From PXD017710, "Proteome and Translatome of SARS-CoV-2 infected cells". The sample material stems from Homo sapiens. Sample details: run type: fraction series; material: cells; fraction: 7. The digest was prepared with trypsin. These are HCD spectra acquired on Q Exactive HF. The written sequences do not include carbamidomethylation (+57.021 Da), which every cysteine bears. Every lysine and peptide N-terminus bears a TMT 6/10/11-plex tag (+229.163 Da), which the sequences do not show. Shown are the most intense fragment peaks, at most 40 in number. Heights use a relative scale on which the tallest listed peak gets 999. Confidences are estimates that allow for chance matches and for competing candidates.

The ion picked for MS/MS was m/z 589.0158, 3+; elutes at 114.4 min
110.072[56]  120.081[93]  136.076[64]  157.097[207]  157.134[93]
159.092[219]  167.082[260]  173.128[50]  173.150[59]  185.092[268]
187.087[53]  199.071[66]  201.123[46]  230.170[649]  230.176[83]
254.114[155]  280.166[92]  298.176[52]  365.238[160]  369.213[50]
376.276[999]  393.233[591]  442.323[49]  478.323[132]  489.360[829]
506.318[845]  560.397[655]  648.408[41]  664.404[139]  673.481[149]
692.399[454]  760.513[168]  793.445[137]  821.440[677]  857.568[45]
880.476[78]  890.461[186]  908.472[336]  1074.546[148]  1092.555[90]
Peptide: YLWESPSLAIK
Posterior probability: 99%
Alternative assignments: none found
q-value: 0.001; Species: Homo sapiens
Fragment ions: 376.276 y1 +K; 489.360 y2 +I; 560.397 y3 +A; 673.481 y4 +L; 760.513 y5 +S; 857.568 y6 +P; 393.233 b1 +Y; 506.318 b2 +L; 692.399 b3 +W; 821.440 b4 +E; 908.472 b5 +S; 1092.555 b7 +PS; 890.461 b5-H2O; 1074.546 b7-H2O; 365.238 a1; 478.323 a2; 664.404 a3; 793.445 a4; 880.476 a5; 157.097 internal SP-CO; 167.082 internal SP-H2O; 173.128 internal SL-CO; 185.092 internal SP; 201.123 internal SL; 280.166 internal PSL-H2O; 298.176 internal PSL; 369.213 internal PSLA; 136.076 imm(Y); 159.092 imm(W); 230.170 whole tag